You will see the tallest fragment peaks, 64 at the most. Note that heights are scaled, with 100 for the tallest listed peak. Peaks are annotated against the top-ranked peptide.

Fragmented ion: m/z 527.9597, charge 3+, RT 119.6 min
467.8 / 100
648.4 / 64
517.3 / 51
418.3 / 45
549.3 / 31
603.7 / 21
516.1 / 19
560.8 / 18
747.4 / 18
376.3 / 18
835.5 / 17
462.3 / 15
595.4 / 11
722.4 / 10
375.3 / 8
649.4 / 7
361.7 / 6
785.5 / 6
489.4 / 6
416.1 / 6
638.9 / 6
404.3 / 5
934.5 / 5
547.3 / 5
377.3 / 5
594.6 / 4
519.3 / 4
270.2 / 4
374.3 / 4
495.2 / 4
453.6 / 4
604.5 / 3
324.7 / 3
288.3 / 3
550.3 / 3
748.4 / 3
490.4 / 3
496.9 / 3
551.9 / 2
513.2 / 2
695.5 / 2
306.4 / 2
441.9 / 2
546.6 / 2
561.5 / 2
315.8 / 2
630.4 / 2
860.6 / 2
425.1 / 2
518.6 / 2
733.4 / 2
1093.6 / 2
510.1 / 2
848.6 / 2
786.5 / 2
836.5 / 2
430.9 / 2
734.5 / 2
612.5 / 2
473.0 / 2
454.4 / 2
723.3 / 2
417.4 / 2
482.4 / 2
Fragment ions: y2 at 288.3, y3 at 375.3, y4 at 462.3, y5 at 549.3, y6++ at 324.7, y7 at 747.4, y7++ at 374.3, y8 at 860.6, b4 at 722.4, b5 at 835.5, b5++ at 418.3, b6 at 934.5, b6++ at 467.8, b7++ at 517.3, b8++ at 560.8, b9++ at 604.5, y2-H2O at 270.2, y6-H2O at 630.4, b8-H2O++ at 551.9, b9-H2O++ at 595.4, b11-H2O++ at 695.5, y6 or y11++ at 648.4, y5 isotope at 550.3, b4 isotope at 723.3, y7 isotope at 748.4, b5 isotope at 836.5
Putative IDs: {"[TMT6plex]-GFC[Carbamidomethyl]QLVVSSSLR": 0.99}
Mods: a TMT 6/10/11-plex tag on the N-terminus and carbamidomethylation on C3 | Elemental formula: C66[13C]4H117N18[15N]O20S | Precursor error: +1.6 ppm | Explained intensity: 72% | Cleavages seen: 7 of 11 | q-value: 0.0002 | Protein match: Solute carrier family 12 member 7 (SLC12A7, Q9Y666) | Taxon: Homo sapiens | Order not fixed by the main ion series: G1-Q4, L11-R12

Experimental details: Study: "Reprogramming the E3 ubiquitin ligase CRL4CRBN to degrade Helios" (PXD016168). The sample was taken from Homo sapiens. Sample details: run type: fraction series; strain: Jurkat; material: cells; health: T-cell acute lymphoblastic leukemia cell line; time: 4 hours; tmt channels: vehicle (DMSO) x3, ALV1 1 µM, ALV2 1 µM; fraction: 9. The peptides come from proteins digested with trypsin. The mass spectrometer used was Orbitrap Fusion Lumos, with CID as the fragmentation method. Fragments were measured at unit resolution, so match them within 0.5 m/z.